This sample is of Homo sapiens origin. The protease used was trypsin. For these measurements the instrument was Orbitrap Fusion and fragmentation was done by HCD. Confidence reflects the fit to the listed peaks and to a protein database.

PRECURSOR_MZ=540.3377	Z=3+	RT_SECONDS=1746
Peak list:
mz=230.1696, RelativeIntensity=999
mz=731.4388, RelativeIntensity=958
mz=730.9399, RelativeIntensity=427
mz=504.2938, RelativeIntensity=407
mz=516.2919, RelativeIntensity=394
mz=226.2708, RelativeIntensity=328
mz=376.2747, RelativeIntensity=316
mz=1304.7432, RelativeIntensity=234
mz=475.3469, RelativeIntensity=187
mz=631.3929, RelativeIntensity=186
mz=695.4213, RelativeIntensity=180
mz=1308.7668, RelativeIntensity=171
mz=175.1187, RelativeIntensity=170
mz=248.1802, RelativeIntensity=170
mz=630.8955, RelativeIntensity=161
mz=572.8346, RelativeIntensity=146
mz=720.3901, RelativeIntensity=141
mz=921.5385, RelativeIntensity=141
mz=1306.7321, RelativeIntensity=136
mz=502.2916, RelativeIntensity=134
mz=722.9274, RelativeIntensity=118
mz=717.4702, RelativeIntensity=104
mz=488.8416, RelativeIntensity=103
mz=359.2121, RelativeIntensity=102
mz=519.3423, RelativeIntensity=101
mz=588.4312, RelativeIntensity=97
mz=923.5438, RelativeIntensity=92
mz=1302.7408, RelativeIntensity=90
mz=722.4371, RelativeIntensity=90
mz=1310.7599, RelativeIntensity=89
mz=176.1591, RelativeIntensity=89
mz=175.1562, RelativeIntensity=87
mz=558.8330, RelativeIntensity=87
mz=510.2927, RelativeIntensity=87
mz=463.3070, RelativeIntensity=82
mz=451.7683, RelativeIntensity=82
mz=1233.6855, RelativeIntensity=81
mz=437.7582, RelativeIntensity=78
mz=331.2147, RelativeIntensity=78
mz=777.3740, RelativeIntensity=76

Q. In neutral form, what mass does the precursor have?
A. The m/z less the proton mass (1.00728), all multiplied by 3, is 1617.991 Da.

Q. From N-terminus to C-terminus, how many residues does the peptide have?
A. The peptide has 8 residues.

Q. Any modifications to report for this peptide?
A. Yes, the peptide is modified: a TMT 6/10/11-plex tag on the N-terminus, a TMT 6/10/11-plex tag on K3 and a TMT 6/10/11-plex tag on K8.

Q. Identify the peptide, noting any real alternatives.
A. (+229.16)-EGK(+229.16)EEIVK(+229.16)
Conf.: very high

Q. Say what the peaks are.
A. 230.1696: tag ion; 331.2147: a1; 359.2121: b1; 376.2747: y1; 451.7683: b4++; 475.3469: y2; 516.2919: b5++; 572.8346: b6++; 588.4312: y3; 630.8955: y7++; 631.3929: y7++ isotope; 717.4702: y4

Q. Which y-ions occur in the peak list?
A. y1, y2, y3, y4 and y7.

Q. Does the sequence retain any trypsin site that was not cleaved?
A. 1 in total, after K3.

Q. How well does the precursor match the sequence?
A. The error is +0.2 ppm relative to the theoretical m/z of 540.3376.

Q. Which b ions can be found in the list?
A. b1, b4, b5 and b6.